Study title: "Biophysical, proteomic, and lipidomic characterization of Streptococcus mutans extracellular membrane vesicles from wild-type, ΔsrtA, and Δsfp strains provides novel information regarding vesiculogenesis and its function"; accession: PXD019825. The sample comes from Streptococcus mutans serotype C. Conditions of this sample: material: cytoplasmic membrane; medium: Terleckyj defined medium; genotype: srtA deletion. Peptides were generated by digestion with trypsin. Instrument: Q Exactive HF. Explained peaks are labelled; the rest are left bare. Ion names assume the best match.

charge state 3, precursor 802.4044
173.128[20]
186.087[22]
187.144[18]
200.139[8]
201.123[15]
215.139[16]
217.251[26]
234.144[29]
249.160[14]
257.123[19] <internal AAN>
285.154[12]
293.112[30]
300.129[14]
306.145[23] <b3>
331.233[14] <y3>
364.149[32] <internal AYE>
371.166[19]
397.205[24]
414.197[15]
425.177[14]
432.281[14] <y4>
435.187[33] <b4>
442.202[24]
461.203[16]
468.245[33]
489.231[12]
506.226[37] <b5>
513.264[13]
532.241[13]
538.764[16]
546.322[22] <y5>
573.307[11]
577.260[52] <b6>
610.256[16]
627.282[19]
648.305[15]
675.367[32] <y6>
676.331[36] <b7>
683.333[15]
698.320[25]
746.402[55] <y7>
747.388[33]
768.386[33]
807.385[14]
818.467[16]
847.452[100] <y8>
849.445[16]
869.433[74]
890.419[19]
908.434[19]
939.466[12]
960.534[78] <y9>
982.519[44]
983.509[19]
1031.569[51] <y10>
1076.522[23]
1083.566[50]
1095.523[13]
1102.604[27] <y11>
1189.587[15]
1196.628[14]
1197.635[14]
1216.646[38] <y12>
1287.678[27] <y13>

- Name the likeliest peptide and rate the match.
  AAYEAAVAANDAANAALTAENTAIK
P(correct): 0.98
Could also be: nothing close
Apparently also in the isolation window: LYKDSEATVSLLTITSNVAYSK (3+, m/z 801.76): 234.144 y2, 397.205 y3, 468.245 y4, 768.386 y7, 807.385 b7, 869.433 y8, 908.434 b8, 982.519 y9, 1083.566 y10